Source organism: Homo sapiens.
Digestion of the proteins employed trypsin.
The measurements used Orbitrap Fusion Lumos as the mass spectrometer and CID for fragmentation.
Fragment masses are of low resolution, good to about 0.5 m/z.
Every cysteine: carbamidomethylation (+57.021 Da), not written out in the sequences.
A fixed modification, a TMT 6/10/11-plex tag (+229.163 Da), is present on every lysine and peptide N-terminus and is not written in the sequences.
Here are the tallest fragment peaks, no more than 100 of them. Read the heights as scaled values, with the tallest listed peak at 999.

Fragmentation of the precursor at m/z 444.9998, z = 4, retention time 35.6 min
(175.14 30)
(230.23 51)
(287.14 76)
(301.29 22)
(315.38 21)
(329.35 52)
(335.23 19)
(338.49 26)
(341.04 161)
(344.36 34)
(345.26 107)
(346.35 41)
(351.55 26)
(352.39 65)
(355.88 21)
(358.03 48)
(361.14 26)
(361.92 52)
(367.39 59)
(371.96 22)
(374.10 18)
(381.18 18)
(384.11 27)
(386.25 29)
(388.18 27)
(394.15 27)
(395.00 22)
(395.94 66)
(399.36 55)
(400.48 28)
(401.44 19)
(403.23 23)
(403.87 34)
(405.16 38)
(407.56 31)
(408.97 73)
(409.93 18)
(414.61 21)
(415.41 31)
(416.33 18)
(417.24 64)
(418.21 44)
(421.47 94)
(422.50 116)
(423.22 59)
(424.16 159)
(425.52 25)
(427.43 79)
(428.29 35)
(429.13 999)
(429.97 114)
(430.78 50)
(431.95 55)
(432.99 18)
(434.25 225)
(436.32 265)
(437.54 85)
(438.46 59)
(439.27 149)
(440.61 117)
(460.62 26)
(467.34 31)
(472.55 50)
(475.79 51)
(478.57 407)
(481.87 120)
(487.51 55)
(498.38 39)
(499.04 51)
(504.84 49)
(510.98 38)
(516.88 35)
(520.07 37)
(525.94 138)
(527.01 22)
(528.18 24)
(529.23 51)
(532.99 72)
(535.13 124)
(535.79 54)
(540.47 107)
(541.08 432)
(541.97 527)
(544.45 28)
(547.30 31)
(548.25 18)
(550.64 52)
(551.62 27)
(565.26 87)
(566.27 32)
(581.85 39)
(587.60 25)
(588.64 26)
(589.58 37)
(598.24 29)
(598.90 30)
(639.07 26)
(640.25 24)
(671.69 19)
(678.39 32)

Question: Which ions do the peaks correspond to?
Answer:
| m/z | ion |
|---|---|
| 175.14 | y_1 +R |
| 436.32 | y_3 +TC |
| 565.26 | y_4 +E |
| 678.39 | y_5 +L |
| 345.26 | b_1 +D |
| 481.87 | b_9+++ |
| 535.13 | b_10+++ +C |
| 478.57 | b_4++ or y_10+++ |
| 440.61 | prec-H2O++++ |
| 566.27 | y_4 13C |

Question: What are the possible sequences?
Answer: DKRPGSLETCR 99%

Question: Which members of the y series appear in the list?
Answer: y1, y3, y4 and y5.

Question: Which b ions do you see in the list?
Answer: b1, b9 and b10.

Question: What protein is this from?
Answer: CWF19-like protein 2 (CWF19L2, Q2TBE0), residues 338 to 348.

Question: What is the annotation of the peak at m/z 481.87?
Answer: You are looking at b_9+++ at m/z 481.87, which corresponds to the first 9 residues (DKRPGSLET), charge 3+.